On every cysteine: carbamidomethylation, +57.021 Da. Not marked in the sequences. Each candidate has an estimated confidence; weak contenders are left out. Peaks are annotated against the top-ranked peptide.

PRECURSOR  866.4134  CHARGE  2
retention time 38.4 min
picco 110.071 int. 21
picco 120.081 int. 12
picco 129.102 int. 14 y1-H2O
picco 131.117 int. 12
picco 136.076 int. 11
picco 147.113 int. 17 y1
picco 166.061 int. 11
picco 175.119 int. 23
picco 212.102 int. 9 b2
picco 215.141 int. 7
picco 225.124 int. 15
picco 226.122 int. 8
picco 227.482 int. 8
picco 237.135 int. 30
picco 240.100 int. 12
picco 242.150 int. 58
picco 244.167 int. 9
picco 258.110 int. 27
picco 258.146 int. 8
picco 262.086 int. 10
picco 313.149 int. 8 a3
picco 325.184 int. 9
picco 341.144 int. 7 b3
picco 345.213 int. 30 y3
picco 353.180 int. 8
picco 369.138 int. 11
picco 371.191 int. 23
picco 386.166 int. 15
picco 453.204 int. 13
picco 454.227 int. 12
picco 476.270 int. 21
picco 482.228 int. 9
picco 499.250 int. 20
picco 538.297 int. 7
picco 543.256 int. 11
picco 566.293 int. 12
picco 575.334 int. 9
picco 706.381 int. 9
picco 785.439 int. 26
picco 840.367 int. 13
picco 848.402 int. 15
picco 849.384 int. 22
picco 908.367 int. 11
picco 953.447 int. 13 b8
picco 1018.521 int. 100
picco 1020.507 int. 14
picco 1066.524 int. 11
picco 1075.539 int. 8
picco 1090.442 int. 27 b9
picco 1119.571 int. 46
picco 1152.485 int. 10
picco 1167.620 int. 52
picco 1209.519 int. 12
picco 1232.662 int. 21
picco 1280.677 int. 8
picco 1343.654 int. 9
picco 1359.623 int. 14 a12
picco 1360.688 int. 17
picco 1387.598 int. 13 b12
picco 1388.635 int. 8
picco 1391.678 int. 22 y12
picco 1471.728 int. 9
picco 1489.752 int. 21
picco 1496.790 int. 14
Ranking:
1. NPEPWETVDPTVPTK + a sodium ion in place of a proton (+21.982 Da) (site open) [30%]
2. something unlisted [70%]

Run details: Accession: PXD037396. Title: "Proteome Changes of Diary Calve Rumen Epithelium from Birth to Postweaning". This one is from Bos taurus. The sample: strain: Holstein; material: rumen epithelium. Proteins were proteolysed with trypsin. These are HCD spectra acquired on Q Exactive HF.